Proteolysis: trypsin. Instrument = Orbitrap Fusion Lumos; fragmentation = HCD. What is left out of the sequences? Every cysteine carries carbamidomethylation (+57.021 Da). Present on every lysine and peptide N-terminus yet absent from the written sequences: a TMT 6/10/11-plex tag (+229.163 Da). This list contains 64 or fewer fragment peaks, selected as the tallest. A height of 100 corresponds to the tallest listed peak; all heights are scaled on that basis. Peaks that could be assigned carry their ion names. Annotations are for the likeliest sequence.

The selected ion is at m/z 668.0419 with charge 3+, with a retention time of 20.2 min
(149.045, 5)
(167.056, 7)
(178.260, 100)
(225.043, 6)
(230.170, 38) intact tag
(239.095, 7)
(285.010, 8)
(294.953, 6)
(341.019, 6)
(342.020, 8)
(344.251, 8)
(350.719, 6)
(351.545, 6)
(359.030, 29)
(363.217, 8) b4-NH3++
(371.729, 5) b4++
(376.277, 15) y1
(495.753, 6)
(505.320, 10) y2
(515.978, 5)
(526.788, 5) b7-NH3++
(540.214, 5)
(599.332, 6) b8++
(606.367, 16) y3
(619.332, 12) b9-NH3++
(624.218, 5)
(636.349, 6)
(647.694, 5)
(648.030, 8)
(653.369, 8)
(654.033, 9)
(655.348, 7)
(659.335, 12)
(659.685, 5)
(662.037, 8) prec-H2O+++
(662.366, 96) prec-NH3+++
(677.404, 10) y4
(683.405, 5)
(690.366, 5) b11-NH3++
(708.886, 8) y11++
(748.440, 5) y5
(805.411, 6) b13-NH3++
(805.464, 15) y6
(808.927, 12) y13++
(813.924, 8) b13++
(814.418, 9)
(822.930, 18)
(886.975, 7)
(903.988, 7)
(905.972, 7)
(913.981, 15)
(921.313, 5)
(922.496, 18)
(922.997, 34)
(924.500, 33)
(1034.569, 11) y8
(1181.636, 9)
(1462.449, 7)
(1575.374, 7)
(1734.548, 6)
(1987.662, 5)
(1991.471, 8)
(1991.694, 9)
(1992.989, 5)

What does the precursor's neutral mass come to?
Taking the proton mass 1.00728 off the m/z and then multiplying by 3 gives 2001.104 Da.

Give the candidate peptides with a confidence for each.
RAERPETQGAATEK - 0.99

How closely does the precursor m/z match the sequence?
The mass error is +1.5 ppm, as the calculated m/z is 668.0409.

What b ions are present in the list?
b4, b8 and b13.

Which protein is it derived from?
Ras and Rab interactor 1 isoform X1 (Rin1, A0A9J7JI46), residues 736 to 749; number of other genes with the same peptide: 2.

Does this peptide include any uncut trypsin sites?
1 skipped, after R1.